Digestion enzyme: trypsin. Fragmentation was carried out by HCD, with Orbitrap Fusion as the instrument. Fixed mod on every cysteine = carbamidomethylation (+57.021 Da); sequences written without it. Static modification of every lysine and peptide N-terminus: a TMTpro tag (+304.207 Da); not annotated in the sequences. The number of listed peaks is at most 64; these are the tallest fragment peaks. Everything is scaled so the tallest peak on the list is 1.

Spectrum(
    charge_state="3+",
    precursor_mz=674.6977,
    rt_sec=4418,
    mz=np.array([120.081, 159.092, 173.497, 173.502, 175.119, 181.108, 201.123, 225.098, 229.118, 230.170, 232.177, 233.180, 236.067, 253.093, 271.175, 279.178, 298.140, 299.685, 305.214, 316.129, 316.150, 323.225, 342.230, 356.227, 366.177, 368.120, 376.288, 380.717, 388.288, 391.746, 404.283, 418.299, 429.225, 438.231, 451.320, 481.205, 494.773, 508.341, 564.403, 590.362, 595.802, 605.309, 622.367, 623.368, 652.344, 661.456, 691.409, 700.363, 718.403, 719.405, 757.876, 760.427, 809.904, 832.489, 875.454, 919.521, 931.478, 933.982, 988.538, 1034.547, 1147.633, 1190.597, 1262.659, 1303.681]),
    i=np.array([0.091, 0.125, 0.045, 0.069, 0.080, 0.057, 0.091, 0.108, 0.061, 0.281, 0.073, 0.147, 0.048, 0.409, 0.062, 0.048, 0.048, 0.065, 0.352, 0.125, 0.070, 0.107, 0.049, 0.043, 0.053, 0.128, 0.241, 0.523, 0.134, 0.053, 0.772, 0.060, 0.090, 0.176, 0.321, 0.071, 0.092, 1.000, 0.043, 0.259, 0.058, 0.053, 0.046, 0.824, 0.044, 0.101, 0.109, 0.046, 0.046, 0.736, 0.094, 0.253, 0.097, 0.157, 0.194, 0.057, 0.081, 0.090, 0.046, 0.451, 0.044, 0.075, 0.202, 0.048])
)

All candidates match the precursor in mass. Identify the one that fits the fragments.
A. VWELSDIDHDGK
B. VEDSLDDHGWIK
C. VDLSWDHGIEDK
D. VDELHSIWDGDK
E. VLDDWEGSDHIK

Answer: A

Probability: 0.99
Annotated peaks: {"159.092": "Imm-W", "201.123": "int. LS", "225.098": "int. DH-CO", "229.118": "int. DI", "253.093": "int. DH", "298.140": "int. LSD-H2O", "305.214": "intact tag", "316.129": "int. WE", "316.150": "int. LSD", "366.177": "int. IDH", "368.120": "int. DHD", "376.288": "a1", "380.717": "y4++", "404.283": "b1", "429.225": "y5-H2O++", "438.231": "y5++", "451.320": "y1", "481.205": "int. DIDH", "494.773": "y6++", "508.341": "y2", "590.362": "b2", "595.802": "y8++", "623.368": "y3", "652.344": "y9++", "691.409": "a3", "700.363": "b9++", "719.405": "b3", "757.876": "b10++", "760.427": "y4", "809.904": "y11++", "832.489": "b4", "875.454": "y5", "919.521": "b5", "988.538": "y6", "1034.547": "b6", "1147.633": "b7", "1190.597": "y8", "1262.659": "b8", "1303.681": "y9"}